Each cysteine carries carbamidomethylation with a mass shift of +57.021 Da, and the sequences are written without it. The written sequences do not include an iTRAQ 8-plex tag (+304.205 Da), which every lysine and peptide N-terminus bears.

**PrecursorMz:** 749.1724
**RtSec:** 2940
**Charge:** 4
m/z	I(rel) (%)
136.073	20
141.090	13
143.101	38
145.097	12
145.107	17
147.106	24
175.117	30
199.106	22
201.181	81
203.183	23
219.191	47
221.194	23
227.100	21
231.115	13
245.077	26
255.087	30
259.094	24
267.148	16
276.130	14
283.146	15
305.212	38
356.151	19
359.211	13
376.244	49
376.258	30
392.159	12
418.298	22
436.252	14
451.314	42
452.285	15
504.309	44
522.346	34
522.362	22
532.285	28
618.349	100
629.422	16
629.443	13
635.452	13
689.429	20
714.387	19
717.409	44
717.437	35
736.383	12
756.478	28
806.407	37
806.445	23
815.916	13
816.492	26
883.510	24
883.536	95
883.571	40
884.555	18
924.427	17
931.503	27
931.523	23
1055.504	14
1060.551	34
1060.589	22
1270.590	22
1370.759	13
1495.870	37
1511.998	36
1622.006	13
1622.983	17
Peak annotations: {"175.117": "y1", "883.536": "y8", "756.478": "y11²⁺", "376.244": "b1", "504.309": "b2", "618.349": "b3", "717.409": "b4", "816.492": "b5", "931.523": "b6", "1060.551": "b7", "1622.006": "y12-H2O", "1622.983": "y12-NH3", "629.422": "internal PVK", "305.212": "whole tag"}
Best match: AQNVVDEFFQPVKPTLGQIVR, probability 99%
Modified residues: only the fixed ones | Molecular formula: C123[13C]14H221N35[15N]2O37 | Calculated monoisotopic mass: 2992.6959 Da | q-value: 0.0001

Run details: Material from Arachis hypogaea was analysed. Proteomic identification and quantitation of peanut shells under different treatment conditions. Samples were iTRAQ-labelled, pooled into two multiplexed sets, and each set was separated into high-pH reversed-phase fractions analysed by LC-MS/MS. Experimental condition: run type: fraction series; material: shell; extract: high-pH reversed-phase peptide fraction; itraq channels: mixed treatment conditions. Enzyme used for proteolysis: trypsin. The peptides were measured on TripleTOF 5600.